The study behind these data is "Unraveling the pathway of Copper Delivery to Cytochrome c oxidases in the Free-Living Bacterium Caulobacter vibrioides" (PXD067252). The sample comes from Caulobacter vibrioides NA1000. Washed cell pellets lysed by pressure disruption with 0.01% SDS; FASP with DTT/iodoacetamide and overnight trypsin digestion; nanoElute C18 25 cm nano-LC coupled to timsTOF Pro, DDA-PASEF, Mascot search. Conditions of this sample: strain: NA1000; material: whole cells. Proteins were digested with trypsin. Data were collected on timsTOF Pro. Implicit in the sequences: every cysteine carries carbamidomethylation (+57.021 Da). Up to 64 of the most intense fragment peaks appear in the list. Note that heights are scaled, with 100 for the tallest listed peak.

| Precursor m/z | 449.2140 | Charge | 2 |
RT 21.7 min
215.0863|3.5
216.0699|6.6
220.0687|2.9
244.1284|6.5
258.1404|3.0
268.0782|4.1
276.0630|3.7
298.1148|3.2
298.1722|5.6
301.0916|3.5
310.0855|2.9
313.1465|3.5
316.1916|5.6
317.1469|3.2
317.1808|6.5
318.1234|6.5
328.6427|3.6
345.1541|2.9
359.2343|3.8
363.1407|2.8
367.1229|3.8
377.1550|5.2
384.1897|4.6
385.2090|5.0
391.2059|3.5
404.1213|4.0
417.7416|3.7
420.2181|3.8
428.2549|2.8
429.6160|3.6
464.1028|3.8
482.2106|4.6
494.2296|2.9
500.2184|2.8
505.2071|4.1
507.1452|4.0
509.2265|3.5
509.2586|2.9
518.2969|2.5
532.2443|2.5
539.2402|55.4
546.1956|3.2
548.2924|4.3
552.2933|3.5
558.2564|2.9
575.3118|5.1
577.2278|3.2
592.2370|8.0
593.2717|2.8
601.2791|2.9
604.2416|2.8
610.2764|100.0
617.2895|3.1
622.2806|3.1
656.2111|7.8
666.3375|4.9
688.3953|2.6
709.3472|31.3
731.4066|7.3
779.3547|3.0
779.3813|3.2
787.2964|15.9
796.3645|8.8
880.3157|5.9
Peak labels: 482.21 y3; 539.24 y4; 610.28 y5; 709.35 y6; 796.36 y7; 318.12 y2-17; 779.35 y7-17
Suggested sequence: TSVAGFCR
Reliability: 0.99
Mods: only the fixed ones
Chemical formula: C37H60N12O12S
Monoisotopic mass: 896.4174 Da
Precursor error: -4.4 ppm
Intensity explained: 47%
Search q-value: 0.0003
Residues the ladder does not order: F6-R8